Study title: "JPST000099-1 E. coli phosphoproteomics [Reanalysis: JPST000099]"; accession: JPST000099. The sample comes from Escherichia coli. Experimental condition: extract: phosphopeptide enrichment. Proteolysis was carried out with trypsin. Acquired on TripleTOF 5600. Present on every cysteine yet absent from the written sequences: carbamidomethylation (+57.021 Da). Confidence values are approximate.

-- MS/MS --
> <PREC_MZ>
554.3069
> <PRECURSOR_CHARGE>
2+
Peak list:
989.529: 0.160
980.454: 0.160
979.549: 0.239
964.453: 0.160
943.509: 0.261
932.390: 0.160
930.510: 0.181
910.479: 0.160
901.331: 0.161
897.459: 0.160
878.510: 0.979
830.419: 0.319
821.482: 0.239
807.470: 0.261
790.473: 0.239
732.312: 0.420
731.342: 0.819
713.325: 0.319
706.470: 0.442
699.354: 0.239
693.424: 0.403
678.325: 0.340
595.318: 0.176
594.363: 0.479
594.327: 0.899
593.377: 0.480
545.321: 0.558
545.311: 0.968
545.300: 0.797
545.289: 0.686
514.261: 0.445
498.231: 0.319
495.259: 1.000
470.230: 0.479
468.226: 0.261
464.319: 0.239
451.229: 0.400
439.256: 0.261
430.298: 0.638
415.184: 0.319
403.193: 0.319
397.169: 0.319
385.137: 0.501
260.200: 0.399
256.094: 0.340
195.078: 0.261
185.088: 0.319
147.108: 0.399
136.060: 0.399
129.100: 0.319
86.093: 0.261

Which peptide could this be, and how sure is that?
QTGDLYAVLK
How sure: 99%

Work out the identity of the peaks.
y2 at 260.200; b4-NH3 at 385.137; y4 at 430.298; b5-NH3 at 498.231; p-H2O(2+) at 545.300; y5 at 593.377; b6 at 678.325; y6 at 706.470; b7-H2O at 731.342; b7-NH3 at 732.312; y7 at 821.482; b8-H2O at 830.419; y8 at 878.510; b9-H2O at 943.509; y9 at 979.549

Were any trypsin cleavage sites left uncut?
Missed cleavages: none.

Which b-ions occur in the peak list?
b6.

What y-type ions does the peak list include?
y2, y4, y5, y6, y7, y8 and y9.

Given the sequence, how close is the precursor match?
That is an error of +1.9 ppm, since the calculated m/z is 554.3059.